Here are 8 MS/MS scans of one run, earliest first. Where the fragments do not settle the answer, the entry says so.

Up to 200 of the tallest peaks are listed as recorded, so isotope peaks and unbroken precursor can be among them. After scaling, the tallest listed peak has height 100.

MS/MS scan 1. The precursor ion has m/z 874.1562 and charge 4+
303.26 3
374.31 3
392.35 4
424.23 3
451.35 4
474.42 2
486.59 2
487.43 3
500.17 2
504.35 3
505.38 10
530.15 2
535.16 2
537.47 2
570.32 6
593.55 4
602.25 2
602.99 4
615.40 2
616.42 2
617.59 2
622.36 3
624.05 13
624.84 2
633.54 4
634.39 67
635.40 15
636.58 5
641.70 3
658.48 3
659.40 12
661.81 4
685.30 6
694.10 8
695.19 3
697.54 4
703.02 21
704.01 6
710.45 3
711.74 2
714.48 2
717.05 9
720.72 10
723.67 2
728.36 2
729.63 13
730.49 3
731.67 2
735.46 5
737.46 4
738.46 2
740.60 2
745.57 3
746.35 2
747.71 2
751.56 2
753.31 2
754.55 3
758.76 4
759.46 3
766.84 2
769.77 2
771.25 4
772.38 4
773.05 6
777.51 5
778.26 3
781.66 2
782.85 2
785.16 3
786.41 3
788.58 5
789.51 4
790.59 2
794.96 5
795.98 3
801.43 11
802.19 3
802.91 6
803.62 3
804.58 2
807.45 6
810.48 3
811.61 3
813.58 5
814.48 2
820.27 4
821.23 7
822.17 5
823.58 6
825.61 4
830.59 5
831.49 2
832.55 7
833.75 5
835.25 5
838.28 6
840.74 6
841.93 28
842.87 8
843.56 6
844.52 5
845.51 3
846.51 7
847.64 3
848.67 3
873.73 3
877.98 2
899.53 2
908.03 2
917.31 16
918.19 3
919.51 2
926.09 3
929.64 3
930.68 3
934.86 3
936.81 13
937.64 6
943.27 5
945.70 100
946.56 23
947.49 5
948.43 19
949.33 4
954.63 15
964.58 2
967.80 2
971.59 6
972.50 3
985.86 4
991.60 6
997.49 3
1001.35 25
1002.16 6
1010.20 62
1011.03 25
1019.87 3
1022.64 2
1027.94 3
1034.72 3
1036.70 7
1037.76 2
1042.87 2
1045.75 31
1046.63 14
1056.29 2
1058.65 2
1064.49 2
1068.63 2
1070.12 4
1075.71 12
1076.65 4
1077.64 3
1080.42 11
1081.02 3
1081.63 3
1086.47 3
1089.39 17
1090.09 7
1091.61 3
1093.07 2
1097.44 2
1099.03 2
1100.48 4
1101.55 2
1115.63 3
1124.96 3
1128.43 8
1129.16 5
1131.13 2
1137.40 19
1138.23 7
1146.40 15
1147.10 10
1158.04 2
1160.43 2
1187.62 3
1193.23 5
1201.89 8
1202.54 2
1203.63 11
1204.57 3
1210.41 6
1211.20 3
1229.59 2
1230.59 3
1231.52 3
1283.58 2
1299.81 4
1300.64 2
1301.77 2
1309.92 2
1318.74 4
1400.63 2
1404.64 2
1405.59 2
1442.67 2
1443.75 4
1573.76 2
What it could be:
1. [iTRAQ8plex]-SLEPESQQNSAEGSPSEGEPNQTW[Dioxidation]REQR 35%
Identified fragments:
- y2, 303.26
- b1, 392.35
- b2, 505.38
- y9^2+, 624.05
- b3, 634.39
- b3 isotope, 635.40
- b9^2+, 659.40
- b10^2+, 703.02
- y11^2+, 717.05
- y15^2+, 917.31
- y16^2+, 945.70
- y17-18^2+ or y17-17^2+, 1001.35
- y17^2+, 1010.20
- y18^2+, 1045.75
- b7, 1075.71
- b7 isotope, 1076.65
- y19^2+, 1089.39
- y20^2+, 1146.40
- b8, 1203.63
- b8 isotope, 1204.57
- b10, 1404.64
- b10 isotope, 1405.59

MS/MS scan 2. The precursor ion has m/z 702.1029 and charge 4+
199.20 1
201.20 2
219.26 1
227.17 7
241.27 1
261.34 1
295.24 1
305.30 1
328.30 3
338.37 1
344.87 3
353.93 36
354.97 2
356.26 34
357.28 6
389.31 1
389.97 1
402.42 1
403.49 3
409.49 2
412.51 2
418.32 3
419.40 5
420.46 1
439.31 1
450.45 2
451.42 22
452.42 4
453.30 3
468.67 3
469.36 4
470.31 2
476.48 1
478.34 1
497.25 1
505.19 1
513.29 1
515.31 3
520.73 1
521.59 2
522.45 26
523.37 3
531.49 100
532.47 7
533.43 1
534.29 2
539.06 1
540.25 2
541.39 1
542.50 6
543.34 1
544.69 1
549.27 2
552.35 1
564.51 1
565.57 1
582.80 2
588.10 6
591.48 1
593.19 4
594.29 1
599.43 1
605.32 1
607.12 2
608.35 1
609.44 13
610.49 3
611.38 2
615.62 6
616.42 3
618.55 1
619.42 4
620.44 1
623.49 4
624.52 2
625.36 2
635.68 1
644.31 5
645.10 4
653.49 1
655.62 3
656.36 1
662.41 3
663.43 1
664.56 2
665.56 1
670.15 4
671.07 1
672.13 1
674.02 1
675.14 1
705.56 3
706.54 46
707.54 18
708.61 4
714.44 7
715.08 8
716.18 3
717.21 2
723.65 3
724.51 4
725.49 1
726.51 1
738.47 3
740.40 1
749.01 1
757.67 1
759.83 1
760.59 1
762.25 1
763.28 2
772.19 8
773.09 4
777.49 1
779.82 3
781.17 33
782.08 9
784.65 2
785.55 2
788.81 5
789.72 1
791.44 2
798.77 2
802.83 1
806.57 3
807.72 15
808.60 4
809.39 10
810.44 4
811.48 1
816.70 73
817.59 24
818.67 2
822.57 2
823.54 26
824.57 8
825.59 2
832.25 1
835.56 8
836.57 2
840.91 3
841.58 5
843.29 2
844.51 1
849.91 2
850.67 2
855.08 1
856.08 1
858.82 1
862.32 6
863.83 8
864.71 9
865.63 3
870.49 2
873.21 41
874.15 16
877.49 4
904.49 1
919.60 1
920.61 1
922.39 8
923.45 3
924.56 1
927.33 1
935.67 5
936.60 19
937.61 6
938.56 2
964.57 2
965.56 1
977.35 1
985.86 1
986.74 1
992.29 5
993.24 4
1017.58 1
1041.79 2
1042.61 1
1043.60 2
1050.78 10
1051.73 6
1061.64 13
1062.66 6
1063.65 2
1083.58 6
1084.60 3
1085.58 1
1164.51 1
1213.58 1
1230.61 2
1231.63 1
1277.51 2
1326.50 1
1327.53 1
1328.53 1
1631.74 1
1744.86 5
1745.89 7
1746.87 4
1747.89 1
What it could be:
1. [iTRAQ8plex]-NGM[Oxidation]TVLMM[Dioxidation]GSADALPEEPSAK[iTRAQ8plex] 45%
2. [iTRAQ8plex]-NGM[Oxidation]TVLM[Dioxidation]MGSADALPEEPSAK[iTRAQ8plex] 40%
The doubt is over which residue is modified.
Identified fragments (top candidate):
- y4^2+, 353.93
- y5^2+, 418.32
- b1, 419.40
- b1 isotope, 420.46
- y1, 451.42
- y1 isotope, 452.42
- y2, 522.45
- y2 isotope, 523.37
- y7^2+, 531.49
- y3, 609.44
- y3 isotope, 610.49
- y4, 706.54
- y4 isotope, 707.54
- b11-18^2+, 714.44
- b4, 724.51
- b4 isotope, 725.49
- b12-18^2+, 772.19
- b12^2+, 781.17
- b5-17, 806.57
- b13-18^2+, 807.72
- b13^2+, 816.70
- b5, 823.54
- b5 isotope, 824.57
- y5, 835.56
- y5 isotope, 836.57
- b14^2+, 873.21
- y15^2+, 935.67
- b6, 936.60
- b6 isotope, 937.61
- y6, 964.57
- y6 isotope, 965.56
- y16^2+, 992.29
- b17^2+, 1050.78
- y7, 1061.64
- y7 isotope, 1062.66
- b8, 1230.61
- b8 isotope, 1231.63
- b14, 1744.86

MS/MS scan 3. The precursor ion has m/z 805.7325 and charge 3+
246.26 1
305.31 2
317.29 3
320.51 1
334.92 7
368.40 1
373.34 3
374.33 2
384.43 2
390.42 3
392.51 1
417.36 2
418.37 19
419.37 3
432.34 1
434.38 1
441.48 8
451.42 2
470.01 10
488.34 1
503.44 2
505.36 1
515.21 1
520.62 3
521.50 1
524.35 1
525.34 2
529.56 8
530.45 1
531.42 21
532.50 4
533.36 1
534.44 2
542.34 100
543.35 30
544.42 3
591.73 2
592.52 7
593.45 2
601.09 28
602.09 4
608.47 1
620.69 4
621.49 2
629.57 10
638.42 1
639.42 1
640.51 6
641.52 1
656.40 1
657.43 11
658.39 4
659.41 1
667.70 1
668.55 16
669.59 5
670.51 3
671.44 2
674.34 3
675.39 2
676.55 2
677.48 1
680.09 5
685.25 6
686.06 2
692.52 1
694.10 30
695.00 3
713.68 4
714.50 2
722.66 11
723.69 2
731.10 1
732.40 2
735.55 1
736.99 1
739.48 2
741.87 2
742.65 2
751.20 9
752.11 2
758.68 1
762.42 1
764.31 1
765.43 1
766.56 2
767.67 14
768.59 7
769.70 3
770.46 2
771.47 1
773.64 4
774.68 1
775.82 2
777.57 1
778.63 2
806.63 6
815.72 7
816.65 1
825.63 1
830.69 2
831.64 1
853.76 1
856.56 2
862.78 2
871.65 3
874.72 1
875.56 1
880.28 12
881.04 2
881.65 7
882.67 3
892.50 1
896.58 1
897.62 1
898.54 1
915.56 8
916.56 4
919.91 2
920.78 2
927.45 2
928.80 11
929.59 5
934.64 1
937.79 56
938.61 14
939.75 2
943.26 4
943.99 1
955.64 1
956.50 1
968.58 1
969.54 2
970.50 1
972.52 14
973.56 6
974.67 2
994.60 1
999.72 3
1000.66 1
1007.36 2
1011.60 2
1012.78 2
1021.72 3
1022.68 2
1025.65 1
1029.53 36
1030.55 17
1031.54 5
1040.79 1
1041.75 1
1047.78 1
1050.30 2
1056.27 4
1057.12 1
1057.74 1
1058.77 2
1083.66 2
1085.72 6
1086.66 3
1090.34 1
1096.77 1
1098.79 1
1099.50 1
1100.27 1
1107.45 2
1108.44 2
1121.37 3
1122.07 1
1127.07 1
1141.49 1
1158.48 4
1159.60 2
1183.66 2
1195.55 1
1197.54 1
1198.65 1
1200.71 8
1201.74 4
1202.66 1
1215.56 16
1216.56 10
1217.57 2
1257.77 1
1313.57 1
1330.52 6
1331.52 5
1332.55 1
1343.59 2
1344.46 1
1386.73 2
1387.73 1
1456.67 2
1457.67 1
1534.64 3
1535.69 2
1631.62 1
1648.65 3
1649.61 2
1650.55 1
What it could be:
1. [iTRAQ8plex]-ILHVNGFN[Deamidated]GEGGEEDPQAAR 99%
Chemical formula: C96[13C]7H159N30[15N]O36
Calculated monoisotopic mass: 2414.1769 Da
Mass error: -0.5 ppm
Identified fragments:
- y3, 317.29
- b3^2+, 334.92
- a1, 390.42
- b1, 418.37
- b1 isotope, 419.37
- b5^2+, 441.48
- b6^2+, 470.01
- a2, 503.44
- b2, 531.42
- b2 isotope, 532.50
- y5, 542.34
- y5 isotope, 543.35
- b8^2+, 601.09
- b9^2+, 629.57
- a3, 640.51
- y6, 657.43
- y6 isotope, 658.39
- b3, 668.55
- b3 isotope, 669.59
- b10^2+, 694.10
- b11^2+, 722.66
- b12^2+, 751.20
- b4, 767.67
- b4 isotope, 768.59
- b14^2+, 880.28
- b5, 881.65
- b5 isotope, 882.67
- y8, 915.56
- y8 isotope, 916.56
- b15-18^2+, 928.80
- b15^2+, 937.79
- y9, 972.52
- y9 isotope, 973.56
- y19^2+, 999.72
- y10, 1029.53
- y10 isotope, 1030.55
- b7, 1085.72
- b7 isotope, 1086.66
- y11, 1158.48
- y11 isotope, 1159.60
- b8, 1200.71
- b8 isotope, 1201.74
- y12, 1215.56
- y12 isotope, 1216.56
- y15, 1534.64
- y15 isotope, 1535.69
- y16, 1648.65
- y16 isotope, 1649.61

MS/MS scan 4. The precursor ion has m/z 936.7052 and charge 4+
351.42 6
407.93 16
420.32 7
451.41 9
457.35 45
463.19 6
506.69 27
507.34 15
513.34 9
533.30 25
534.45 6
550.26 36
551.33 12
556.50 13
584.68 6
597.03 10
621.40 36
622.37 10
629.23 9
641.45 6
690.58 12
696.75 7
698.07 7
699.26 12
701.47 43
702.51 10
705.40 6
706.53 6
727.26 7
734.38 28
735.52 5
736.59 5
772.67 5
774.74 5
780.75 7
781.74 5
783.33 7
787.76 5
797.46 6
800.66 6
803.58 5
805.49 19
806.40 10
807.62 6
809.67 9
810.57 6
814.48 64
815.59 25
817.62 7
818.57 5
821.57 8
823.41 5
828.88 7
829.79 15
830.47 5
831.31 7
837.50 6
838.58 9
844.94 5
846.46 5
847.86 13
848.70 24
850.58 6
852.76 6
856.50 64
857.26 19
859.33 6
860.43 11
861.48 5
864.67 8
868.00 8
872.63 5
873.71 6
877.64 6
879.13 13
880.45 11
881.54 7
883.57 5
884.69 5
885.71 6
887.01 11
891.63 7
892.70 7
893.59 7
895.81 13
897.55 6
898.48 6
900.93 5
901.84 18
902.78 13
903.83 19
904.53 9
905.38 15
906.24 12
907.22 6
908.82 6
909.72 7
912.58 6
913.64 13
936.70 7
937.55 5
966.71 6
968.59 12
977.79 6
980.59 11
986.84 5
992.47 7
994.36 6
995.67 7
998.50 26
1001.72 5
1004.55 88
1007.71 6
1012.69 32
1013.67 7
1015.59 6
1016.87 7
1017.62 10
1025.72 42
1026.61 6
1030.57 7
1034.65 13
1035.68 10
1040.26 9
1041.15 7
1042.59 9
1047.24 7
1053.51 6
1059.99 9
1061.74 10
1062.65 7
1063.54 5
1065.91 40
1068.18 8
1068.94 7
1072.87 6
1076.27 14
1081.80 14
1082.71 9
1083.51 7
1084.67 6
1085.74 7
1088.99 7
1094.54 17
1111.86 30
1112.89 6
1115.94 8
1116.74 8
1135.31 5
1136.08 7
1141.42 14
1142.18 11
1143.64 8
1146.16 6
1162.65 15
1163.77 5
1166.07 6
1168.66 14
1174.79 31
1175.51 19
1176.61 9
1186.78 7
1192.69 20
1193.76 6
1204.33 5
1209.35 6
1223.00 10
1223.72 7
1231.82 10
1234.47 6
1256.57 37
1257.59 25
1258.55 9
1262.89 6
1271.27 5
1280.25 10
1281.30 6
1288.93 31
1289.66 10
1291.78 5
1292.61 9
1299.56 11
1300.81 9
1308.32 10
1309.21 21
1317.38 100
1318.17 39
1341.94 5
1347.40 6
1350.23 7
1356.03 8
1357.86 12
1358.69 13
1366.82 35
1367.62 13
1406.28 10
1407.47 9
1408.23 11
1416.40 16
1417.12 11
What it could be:
1. [iTRAQ8plex]-NNPAIVVVGNNGQINYDHQN[Deamidated]DGATQALASC[Carbamidomethyl]QR 80%
2. [iTRAQ8plex]-NNPAIVVVGNNGQINYDHQ[Deamidated]NDGATQALASC[Carbamidomethyl]QR 5%
The doubt is over which residue is modified.
Identified fragments (top candidate):
- b6^2+, 457.35
- y3, 463.19
- b2, 533.30
- b2 isotope, 534.45
- y4, 550.26
- y4 isotope, 551.33
- y5, 621.40
- y5 isotope, 622.37
- b4, 701.47
- b4 isotope, 702.51
- y6, 734.38
- y6 isotope, 735.52
- y7, 805.49
- y7 isotope, 806.40
- b5, 814.48
- b5 isotope, 815.59
- y16^2+, 887.01
- b6, 913.64
- y17^2+, 968.59
- b7-17, 995.67
- b7, 1012.69
- b7 isotope, 1013.67
- y18^2+, 1025.72
- y9, 1034.65
- y9 isotope, 1035.68
- b8, 1111.86
- b8 isotope, 1112.89
- y11, 1162.65
- y11 isotope, 1163.77
- b9, 1168.66
- y21^2+, 1174.79
- y22^2+, 1231.82
- y23^2+, 1288.93
- y24^2+, 1317.38
- y25^2+, 1366.82
- b24^2+, 1406.28
- y26^2+, 1416.40

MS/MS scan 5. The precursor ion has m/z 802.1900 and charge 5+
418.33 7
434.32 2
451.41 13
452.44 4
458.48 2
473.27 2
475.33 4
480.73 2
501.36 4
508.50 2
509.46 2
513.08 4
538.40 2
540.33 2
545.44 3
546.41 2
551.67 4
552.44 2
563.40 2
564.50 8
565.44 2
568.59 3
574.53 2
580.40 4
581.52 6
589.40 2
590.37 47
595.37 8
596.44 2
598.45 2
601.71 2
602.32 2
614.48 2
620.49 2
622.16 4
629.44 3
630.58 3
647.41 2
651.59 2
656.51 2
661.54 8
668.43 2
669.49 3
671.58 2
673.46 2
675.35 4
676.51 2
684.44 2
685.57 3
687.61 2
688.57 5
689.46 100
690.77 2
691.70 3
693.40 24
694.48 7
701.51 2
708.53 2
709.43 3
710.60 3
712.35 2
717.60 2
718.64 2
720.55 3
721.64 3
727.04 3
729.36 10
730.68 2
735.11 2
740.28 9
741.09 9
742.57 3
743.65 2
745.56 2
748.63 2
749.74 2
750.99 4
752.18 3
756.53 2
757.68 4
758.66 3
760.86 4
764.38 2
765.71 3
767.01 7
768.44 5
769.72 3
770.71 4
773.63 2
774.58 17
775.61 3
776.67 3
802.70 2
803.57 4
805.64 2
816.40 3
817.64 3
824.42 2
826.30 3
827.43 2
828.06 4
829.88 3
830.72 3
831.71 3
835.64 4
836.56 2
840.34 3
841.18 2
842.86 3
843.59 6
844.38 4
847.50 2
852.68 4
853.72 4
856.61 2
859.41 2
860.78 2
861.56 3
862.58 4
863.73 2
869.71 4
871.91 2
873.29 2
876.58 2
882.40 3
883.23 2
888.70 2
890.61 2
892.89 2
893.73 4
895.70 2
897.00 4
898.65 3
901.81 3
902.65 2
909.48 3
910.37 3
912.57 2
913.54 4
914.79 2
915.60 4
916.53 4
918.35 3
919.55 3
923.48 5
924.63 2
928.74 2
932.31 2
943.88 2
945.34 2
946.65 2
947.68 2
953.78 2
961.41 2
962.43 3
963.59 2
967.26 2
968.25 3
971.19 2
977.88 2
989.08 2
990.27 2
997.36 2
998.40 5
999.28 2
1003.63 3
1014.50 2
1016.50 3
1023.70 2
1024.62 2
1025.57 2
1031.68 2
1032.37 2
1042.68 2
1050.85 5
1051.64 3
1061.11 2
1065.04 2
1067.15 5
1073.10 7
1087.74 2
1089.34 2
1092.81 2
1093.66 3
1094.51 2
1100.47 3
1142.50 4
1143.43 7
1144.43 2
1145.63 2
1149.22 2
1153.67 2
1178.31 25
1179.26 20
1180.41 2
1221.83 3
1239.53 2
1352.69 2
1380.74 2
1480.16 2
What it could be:
1. [iTRAQ8plex]-C[Carbamidomethyl]FGFVTYSNVEEADAAM[Oxidation]AASPHAVD[Dehydrated]GNTVELK[iTRAQ8plex] 35%
2. [iTRAQ8plex]-C[Carbamidomethyl]FGFVTYSNVEEADAAM[Oxidation]AAS[Dehydrated]PHAVDGNTVELK[iTRAQ8plex] 20%
3. [iTRAQ8plex]-C[Carbamidomethyl]FGFVTYSNVEEADAAM[Oxidation]AASPHAVDGNT[Dehydrated]VELK[iTRAQ8plex] 15%
The doubt is over which residue is modified.
Identified fragments (top candidate):
- y1, 451.41
- y1 isotope, 452.44
- y2, 564.50
- y2 isotope, 565.44
- b7^2+, 590.37
- y18-18^3+ or b16^3+, 689.46
- y3, 693.40
- y3 isotope, 694.48
- b10^2+, 740.28
- y4-18, 774.58
- y4-18 isotope, 775.61
- b4, 816.40
- b6, 1016.50
- b19^2+, 1178.31

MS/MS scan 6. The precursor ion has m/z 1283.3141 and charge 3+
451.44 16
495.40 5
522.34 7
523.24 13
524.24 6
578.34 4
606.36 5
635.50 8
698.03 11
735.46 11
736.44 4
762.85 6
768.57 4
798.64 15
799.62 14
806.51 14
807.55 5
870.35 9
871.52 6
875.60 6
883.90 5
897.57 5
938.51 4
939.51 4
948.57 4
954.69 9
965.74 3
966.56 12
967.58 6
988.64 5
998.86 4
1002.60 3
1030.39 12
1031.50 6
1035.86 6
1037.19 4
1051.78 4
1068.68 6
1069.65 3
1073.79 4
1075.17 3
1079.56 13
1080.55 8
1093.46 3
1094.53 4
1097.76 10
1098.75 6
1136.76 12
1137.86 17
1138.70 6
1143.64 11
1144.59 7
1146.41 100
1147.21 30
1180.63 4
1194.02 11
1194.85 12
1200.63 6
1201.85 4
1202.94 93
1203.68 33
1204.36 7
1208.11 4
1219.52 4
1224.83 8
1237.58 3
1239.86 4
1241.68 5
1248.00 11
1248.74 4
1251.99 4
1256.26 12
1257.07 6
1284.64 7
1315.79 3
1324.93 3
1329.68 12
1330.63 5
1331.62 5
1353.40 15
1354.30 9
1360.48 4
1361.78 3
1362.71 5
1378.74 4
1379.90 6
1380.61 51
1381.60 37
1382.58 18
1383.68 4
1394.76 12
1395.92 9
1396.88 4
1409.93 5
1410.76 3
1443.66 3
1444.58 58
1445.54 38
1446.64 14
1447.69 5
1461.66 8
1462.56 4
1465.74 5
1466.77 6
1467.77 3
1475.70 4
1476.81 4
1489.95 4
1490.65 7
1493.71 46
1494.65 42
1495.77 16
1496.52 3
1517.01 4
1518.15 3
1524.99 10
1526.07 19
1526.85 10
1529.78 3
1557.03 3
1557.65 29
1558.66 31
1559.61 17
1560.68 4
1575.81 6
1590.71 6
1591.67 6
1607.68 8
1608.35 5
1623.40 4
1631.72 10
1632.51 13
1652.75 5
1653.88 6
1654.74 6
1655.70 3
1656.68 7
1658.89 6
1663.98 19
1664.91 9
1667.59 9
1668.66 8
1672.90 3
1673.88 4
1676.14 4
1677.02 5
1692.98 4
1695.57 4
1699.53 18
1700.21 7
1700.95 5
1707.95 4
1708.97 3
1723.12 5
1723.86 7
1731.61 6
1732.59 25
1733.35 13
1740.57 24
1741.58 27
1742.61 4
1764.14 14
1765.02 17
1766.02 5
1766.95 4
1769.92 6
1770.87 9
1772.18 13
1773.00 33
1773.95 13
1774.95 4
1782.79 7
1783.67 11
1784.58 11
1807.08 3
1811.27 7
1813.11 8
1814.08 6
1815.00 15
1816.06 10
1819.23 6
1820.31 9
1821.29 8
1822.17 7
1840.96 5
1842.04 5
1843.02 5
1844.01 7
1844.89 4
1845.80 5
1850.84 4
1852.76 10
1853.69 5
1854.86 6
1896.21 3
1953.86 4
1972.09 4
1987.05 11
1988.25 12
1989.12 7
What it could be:
1. [iTRAQ8plex]-W[Dioxidation]M[Oxidation]EAC[Carbamidomethyl]LGEDLPPTTELEEGLRNGVYLAK[iTRAQ8plex] 90%
Chemical formula: C154[13C]14H267N41[15N]2O55S2
Calculated monoisotopic mass: 3846.9270 Da
Mass error: -1.7 ppm
Identified fragments:
- y1, 451.44
- y2, 522.34
- b1, 523.24
- b1 isotope, 524.24
- y3, 635.50
- y10^2+, 698.03
- y4, 798.64
- b4, 870.35
- b4 isotope, 871.52
- y5, 897.57
- y6, 954.69
- b5, 1030.39
- b5 isotope, 1031.50
- y7, 1068.68
- y7 isotope, 1069.65
- y17^2+, 1097.76
- b6, 1143.64
- b6 isotope, 1144.59
- y18^2+, 1146.41
- b7, 1200.63
- y19^2+, 1202.94
- y8, 1224.83
- b19^2+, 1256.26
- b8, 1329.68
- b8 isotope, 1330.63
- y22^2+, 1353.40
- y10, 1394.76
- y10 isotope, 1395.92
- b9, 1444.58
- b9 isotope, 1445.54
- b10, 1557.65
- b10 isotope, 1558.66
- b26^2+, 1663.98
- b27^2+, 1699.53
- b13, 1852.76
- b13 isotope, 1853.69
- b14, 1953.86

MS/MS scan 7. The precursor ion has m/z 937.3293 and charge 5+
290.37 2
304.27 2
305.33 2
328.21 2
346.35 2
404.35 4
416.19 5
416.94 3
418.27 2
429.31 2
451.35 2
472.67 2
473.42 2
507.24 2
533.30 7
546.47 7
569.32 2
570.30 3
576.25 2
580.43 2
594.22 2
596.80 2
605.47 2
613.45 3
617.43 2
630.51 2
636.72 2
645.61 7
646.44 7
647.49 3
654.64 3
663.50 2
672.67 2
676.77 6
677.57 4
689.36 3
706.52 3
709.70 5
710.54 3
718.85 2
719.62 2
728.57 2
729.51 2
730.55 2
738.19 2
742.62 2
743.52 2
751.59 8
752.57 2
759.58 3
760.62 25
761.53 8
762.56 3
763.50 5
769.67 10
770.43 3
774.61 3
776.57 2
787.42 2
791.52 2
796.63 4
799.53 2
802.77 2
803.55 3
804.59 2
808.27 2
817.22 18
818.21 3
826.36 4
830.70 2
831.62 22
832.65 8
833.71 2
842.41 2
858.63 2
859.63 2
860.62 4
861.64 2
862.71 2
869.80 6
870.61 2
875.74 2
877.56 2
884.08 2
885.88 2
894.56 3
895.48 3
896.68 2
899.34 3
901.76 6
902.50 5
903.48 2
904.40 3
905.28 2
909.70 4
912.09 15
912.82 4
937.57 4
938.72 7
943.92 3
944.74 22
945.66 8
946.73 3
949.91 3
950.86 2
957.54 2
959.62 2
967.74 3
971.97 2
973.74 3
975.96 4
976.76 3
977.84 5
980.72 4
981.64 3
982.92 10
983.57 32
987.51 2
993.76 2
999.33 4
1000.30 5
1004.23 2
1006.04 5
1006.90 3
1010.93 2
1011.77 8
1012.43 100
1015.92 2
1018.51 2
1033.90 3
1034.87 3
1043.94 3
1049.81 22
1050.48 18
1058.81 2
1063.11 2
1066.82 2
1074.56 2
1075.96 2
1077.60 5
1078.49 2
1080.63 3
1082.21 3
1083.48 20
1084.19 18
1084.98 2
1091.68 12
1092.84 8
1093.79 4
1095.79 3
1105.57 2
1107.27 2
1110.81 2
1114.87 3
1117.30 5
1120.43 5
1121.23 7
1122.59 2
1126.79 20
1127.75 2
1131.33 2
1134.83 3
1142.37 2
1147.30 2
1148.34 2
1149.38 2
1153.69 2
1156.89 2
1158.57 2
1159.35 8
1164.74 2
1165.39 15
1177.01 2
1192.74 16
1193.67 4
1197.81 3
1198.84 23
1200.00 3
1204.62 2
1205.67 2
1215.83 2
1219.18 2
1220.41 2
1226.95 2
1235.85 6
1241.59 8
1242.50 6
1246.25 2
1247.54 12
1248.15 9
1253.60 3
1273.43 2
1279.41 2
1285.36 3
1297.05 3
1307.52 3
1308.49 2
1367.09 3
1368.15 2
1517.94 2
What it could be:
1. [iTRAQ8plex]-SSPPPSSYPSVENTGGAVAGLPLTDLSRK[iTRAQ8plex]TLVAFPQK[iTRAQ8plex] via the M+1 peak 35%
Identified fragments:
- b3, 576.25
- b12^2+, 760.62
- y5, 894.56
- b7, 944.74
- b7 isotope, 945.66
- y23^3+, 983.57
- b29^3+, 1159.35
- y29^3+ or b30^3+, 1192.74

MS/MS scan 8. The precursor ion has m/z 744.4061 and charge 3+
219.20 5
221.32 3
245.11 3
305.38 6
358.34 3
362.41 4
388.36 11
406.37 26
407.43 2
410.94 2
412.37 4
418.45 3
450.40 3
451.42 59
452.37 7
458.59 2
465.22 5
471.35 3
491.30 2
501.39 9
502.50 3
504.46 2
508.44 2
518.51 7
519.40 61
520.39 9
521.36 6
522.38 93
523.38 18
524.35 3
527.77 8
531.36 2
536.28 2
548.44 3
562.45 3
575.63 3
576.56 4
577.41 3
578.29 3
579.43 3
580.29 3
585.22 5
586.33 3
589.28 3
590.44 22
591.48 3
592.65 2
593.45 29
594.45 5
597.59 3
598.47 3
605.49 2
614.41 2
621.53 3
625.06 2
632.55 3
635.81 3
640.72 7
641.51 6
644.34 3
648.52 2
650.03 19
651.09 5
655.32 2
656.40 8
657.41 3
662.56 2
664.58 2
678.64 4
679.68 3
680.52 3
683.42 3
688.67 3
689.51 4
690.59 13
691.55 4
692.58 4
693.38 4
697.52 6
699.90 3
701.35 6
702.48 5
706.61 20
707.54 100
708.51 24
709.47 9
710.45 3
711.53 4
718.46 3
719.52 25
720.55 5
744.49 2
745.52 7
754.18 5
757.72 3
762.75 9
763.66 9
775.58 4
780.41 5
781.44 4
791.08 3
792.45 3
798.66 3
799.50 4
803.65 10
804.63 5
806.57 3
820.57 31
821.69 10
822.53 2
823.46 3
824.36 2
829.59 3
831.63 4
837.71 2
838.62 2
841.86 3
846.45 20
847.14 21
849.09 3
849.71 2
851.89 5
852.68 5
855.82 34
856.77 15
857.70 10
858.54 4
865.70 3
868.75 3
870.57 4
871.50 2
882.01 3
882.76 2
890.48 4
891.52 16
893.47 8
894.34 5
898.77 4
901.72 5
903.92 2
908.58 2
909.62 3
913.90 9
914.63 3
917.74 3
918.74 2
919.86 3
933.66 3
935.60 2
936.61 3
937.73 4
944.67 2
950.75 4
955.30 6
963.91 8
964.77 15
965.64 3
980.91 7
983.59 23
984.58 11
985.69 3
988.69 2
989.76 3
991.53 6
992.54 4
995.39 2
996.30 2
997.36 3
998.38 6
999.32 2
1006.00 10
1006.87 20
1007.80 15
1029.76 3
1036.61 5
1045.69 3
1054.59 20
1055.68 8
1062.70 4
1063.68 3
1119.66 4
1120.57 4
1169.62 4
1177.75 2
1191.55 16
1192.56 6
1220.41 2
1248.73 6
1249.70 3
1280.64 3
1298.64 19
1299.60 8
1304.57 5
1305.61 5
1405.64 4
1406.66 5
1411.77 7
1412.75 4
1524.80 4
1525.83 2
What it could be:
1. [iTRAQ8plex]-TIAEC[Trioxidation]LADELINAAK[iTRAQ8plex] 90%
Chemical formula: C81[13C]14H163N23[15N]2O33S
Calculated monoisotopic mass: 2230.1976 Da
Mass error: -0.5 ppm
Identified fragments:
- b1, 406.37
- b1 isotope, 407.43
- y1, 451.42
- y1 isotope, 452.37
- b2-18, 501.39
- b2-18 isotope, 502.50
- b2, 519.40
- b2 isotope, 520.39
- y2, 522.38
- y2 isotope, 523.38
- a3, 562.45
- b3, 590.44
- b3 isotope, 591.48
- y3, 593.45
- y3 isotope, 594.45
- b9^2+, 650.03
- b10^2+, 706.61
- y4, 707.54
- y4 isotope, 708.51
- b4, 719.52
- b4 isotope, 720.55
- y5, 820.57
- b13-18^2+, 846.45
- b13^2+, 855.82
- b5, 870.57
- b5 isotope, 871.50
- y14^2+, 913.90
- y6, 933.66
- b6, 983.59
- b6 isotope, 984.58
- b7, 1054.59
- b7 isotope, 1055.68
- y7, 1062.70
- y7 isotope, 1063.68
- b8, 1169.62
- y8, 1177.75
- y9, 1248.73
- y9 isotope, 1249.70
- b9, 1298.64
- b9 isotope, 1299.60
- b10, 1411.77
- b10 isotope, 1412.75
- b11, 1524.80
- b11 isotope, 1525.83

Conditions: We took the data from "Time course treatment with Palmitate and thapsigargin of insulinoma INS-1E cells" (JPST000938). Taxonomy: Rattus rattus. Cleaved with trypsin. Recorded with CID fragmentation (instrument: LTQ Orbitrap Velos). MS2 resolution: low (0.5 m/z tolerance).